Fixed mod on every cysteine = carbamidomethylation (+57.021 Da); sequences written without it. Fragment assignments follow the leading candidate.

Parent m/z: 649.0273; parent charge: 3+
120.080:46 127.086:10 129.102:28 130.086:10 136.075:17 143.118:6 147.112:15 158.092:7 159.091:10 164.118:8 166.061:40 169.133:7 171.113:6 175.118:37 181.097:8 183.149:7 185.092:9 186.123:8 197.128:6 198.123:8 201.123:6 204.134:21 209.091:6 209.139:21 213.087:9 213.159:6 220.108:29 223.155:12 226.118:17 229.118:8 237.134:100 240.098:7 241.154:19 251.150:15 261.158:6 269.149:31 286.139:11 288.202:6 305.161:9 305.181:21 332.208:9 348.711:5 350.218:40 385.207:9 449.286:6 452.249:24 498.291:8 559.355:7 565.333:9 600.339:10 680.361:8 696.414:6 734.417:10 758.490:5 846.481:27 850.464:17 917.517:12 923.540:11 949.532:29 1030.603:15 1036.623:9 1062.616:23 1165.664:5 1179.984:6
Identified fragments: y1 (175.118) | b2 (226.118) | y9 (923.540) | a1 (127.086) | y10 (1036.623) | a2 (198.123) | y1-NH3 (158.092) | y5 (559.355) | y2 (288.202) | y6 (696.414) | b2-NH3 (209.091) | y6^2 (348.711) | y11 (1165.664)
Proposed sequence: [+26.0157]-QAQGLQQELGGLHSALLR [0.40]
Observed mass: 1944.060 Da

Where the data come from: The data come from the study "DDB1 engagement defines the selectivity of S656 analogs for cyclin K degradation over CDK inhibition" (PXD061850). The sample analysed here came from Homo sapiens. Conditions of this sample: strain: OCI-AML5; material: cells. Digest: trypsin. Acquisition details: instrument Q Exactive HF, fragmentation HCD.